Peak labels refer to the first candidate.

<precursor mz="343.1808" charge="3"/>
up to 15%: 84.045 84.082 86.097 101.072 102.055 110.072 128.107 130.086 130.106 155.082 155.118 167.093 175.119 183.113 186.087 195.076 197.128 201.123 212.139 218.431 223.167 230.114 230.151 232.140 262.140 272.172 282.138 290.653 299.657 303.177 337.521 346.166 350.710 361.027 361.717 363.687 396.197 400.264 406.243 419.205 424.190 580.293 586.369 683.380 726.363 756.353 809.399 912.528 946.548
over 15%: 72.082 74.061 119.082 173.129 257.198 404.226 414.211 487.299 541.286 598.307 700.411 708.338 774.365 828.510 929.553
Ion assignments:
- y1 +R, 175.119
- y2 +G, 232.140
- y3 +A, 303.177
- y4 +T, 404.226
- y5 +H, 541.286
- y6 +G, 598.307
- y6++, 299.657
- y7 +Q, 726.363
- y7++, 363.687
- y8++ +T, 414.211
- b2 +TV, 201.123
- y5-H2O++, 262.140
- y6-H2O, 580.293
- y6-H2O++, 290.653
- y8-H2O, 809.399
- b2-H2O, 183.113
- b7-NH3, 708.338
- a1, 74.061
- a2, 173.129
- internal QG, 186.087
- internal TQ, 230.114
- immonium V, 72.082
- immonium Q-NH3, 84.045
- immonium Q, 101.072
- immonium H, 110.072
Ranking:
* TVTQGHTAGR [confident, 99%]
Modified residues: none; Elemental formula: C41H70N16O15; Theoretical neutral mass: 1026.5207 Da; Error: -0.1 ppm; Intensity explained: 59%; Backbone bonds with an ion: 8 of 9; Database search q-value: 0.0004; Precursor neutral mass: 1026.521 Da
Probably co-isolated: VTKNVSKPR/3 at m/z 343.55, with y2 272.172, y4 487.299, y5 586.369, y6 700.411, y7 828.510, y8 929.553

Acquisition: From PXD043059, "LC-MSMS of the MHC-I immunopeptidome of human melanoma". organism=Homo sapiens. Recorded for this sample: extract: MHC class I immunoprecipitated peptides. Prep note: protease digestion skipped. The instrument was orbitrap.